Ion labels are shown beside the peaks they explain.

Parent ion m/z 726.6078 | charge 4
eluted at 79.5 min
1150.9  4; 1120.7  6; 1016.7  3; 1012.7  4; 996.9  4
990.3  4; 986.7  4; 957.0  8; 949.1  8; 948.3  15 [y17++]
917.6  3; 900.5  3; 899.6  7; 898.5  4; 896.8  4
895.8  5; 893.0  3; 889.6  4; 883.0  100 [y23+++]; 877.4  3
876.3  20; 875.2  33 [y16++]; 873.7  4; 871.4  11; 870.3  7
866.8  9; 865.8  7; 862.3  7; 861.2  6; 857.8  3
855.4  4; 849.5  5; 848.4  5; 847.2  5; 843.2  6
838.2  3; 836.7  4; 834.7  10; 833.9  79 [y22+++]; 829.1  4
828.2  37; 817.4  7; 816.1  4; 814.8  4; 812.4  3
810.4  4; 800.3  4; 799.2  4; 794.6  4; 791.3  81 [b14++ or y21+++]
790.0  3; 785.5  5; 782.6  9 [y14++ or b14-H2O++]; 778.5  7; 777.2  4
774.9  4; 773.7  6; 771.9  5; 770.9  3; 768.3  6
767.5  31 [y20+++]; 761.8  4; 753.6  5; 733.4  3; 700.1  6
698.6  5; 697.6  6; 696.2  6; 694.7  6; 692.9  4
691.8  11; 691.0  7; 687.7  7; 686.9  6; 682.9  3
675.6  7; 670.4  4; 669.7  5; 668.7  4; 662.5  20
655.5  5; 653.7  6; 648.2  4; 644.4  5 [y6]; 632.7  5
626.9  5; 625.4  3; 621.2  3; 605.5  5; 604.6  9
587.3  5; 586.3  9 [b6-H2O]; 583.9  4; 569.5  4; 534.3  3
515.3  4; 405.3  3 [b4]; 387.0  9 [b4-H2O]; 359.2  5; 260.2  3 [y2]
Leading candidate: [Formyl]-AGTFQAFEQFGQQLLAHGHYASPEIK
Est. probability: 0.55
Alternative assignments: AGT[Formyl]FQAFEQFGQQLLAHGHYASPEIK (0.10); anything else (0.35)
The peaks do not settle the modification site.

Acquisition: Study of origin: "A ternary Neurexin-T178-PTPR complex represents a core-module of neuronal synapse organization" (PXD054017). Organisms in this study: Mus musculus and Rattus norvegicus. Conditions of this sample: material: brain membrane fraction; treatment: affinity purification with anti-RTN4R; method: Orbitrap Elite, CID top10. Digestion of the proteins employed trypsin. Fragment m/z values are accurate only to about 0.5.